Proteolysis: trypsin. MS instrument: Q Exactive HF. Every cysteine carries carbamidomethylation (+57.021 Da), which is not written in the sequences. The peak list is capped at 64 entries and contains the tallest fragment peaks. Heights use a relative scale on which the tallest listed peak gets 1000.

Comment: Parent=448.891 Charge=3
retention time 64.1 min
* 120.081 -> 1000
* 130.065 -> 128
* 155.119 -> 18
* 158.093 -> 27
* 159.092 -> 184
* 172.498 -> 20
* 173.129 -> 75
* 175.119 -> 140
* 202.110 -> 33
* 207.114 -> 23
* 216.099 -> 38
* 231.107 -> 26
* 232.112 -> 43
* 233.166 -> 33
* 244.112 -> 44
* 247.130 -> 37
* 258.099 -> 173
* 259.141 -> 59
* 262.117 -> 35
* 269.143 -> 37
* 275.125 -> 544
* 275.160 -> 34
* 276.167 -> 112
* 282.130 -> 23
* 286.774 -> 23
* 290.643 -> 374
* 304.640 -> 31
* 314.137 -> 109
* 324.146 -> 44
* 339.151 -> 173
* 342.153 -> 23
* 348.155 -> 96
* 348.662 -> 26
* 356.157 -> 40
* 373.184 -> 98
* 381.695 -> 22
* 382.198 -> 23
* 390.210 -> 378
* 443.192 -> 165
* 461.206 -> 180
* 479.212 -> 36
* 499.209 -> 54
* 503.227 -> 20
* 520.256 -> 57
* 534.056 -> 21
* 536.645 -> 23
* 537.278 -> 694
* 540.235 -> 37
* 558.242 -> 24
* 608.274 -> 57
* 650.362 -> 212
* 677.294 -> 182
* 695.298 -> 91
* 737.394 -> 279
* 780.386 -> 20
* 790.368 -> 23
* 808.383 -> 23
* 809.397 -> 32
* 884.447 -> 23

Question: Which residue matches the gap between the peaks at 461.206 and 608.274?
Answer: Between the peaks lies a gap of 147.068, matching phenylalanine (F), for which the residue mass is 147.068.

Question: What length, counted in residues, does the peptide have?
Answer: A total of 10 residues.

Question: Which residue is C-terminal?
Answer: Arginine, i.e. R.

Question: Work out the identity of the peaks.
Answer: 175.119 -> y1, 276.167 -> y2, 390.210 -> y3, 537.278 -> y4, 269.143 -> y4 2+, 650.362 -> y5, 737.394 -> y6, 275.125 -> b2, 461.206 -> b3, 231.107 -> b3 2+, 608.274 -> b4, 304.640 -> b4 2+, 695.298 -> b5, 348.155 -> b5 2+, 808.383 -> b6, 158.093 -> y1-NH3, 259.141 -> y2-NH3, 373.184 -> y3-NH3, 520.256 -> y4-NH3, 443.192 -> b3-H2O, 677.294 -> b5-H2O, 339.151 -> b5-H2O 2+, 790.368 -> b6-H2O, 247.130 -> a2, 216.099 -> internal-NT, 262.117 -> internal-FN, 324.146 -> internal-HW, 558.242 -> internal-HWFS, 120.081 -> imm(F), 159.092 -> imm(W)

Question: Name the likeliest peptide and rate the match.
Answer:
1) HHWFSLFNTR - 0.99

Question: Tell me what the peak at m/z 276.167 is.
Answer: The ion at m/z 276.167 is y2, corresponding to the last 2 residues (TR), charge 1+.

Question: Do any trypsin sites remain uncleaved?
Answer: No site was missed.

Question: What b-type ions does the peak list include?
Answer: b2, b3, b4, b5 and b6.

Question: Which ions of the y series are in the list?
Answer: y1, y2, y3, y4, y5 and y6.